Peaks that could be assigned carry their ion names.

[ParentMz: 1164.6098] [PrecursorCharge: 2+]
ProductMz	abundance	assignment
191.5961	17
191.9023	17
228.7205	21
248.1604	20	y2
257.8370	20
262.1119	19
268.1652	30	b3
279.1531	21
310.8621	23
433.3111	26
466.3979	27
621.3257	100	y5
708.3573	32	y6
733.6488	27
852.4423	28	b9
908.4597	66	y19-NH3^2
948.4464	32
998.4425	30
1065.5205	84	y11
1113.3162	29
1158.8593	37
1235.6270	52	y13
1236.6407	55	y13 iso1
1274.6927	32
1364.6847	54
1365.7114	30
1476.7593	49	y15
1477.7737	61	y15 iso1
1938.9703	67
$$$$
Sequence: GPLLDDGALLQAVSAGAASPEFTK
How sure: 90%
Close rivals: -
PTMs: none | Molecular formula: C103H166N26O35 | Calculated monoisotopic mass: 2327.2009 Da | Precursor mass error: +1.8 ppm | Intensity explained: 52% | Bond coverage: 7 of 23 | Protein: Protein FAM98A (Fam98a, Q3TJZ6) | Position in protein: 21-44

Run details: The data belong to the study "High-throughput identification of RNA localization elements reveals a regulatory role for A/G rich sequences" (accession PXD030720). Material from Mus musculus was analysed. Experimental condition: material: RNA pull-down eluate from differentiated neuronal cell lysate; extract: desthiobiotinylated RNA affinity purification. Protein cleavage by trypsin. The instrument in this experiment was Q Exactive HF. These are deconvoluted peaks, so an ion of higher charge, the precursor included, can appear at its 1+ m/z.